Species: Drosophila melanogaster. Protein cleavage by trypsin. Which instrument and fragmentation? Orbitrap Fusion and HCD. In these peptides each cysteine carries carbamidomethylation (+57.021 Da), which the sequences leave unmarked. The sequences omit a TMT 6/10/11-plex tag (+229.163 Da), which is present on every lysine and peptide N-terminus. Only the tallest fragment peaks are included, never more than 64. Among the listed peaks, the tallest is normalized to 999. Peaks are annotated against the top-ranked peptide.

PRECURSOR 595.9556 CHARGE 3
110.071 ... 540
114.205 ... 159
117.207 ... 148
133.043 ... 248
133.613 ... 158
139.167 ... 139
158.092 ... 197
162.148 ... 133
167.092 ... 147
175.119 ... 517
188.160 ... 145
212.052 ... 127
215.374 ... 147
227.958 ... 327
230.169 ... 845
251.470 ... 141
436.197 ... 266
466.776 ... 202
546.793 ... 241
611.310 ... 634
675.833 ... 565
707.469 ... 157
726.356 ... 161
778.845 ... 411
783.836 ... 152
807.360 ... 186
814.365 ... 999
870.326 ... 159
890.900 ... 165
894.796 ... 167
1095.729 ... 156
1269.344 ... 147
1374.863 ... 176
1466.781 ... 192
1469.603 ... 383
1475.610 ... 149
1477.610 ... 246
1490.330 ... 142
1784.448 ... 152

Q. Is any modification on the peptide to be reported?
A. Nope.

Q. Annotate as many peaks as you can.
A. {"Imm-C(cam)": 133.043, "y1-NH3": 158.092, "y1": 175.119, "intact tag": 230.169, "y3": 436.197, "b4(2+)": 466.776, "b5(2+)": 546.793, "b6(2+)": 611.310, "b7(2+)": 675.833, "b8(2+)": 726.356}

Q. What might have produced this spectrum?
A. SKEECEETCR
Match confidence: 99%

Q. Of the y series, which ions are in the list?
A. y1 and y3.

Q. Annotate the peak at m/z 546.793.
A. The ion b5(2+) gives the peak at m/z 546.793; it corresponds to the first 5 residues (SKEEC), charge 2+.

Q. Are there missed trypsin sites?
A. 1 left uncut: after K2.